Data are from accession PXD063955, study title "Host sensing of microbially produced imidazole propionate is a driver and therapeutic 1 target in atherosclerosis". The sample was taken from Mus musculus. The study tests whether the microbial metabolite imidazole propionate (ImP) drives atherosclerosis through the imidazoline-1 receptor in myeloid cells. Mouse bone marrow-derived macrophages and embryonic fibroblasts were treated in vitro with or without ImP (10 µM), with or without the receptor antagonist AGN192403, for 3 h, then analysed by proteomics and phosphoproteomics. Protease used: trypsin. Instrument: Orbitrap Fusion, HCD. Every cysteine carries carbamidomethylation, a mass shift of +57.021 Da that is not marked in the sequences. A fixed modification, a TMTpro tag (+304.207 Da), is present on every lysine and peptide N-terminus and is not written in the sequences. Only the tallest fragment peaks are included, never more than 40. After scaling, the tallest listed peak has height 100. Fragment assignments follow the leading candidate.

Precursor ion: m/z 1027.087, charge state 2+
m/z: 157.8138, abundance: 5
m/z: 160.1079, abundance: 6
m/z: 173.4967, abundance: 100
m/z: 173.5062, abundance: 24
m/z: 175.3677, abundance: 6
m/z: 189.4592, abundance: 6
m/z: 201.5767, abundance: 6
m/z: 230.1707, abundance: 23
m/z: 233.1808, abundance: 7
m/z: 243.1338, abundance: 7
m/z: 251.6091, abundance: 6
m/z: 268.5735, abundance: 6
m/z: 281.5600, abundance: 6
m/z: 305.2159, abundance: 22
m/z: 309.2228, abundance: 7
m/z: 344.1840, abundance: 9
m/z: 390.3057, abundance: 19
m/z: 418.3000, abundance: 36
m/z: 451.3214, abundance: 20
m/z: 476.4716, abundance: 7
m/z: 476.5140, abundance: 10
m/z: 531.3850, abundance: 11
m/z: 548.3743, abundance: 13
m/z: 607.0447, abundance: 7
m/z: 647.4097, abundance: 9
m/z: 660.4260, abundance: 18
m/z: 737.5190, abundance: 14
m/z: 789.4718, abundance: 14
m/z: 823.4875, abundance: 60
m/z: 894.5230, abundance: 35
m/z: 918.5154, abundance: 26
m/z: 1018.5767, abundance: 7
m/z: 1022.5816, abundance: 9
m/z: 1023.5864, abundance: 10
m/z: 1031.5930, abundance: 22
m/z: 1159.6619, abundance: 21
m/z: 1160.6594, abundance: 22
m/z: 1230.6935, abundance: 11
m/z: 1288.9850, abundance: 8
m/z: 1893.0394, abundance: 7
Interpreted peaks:
int. LE 243.1338
cleaved tag 305.2159
a1 390.3057
b1 418.3000
y1 451.3214
b2 531.3850
b3 660.4260
b4 789.4718
y5 823.4875
y6 894.5230
b5 918.5154
p-NH3 2+ 1018.5767
y7 1022.5816
y7 isotope 1023.5864
b6 1031.5930
b7 1159.6619
b7 isotope 1160.6594
b8 1230.6935
Proposed peptide: LLEEEIQAPTSSK (confidence 99%)
Mods: only the fixed ones; Cleavages seen: 9 of 12; Protein: RNA polymerase II-associated factor 1 homolog (Paf1, Q8K2T8); Residues: 107-119; Species: Mus musculus; Measured neutral mass: 2052.159 Da; Residues whose order the peaks leave open: P9-S12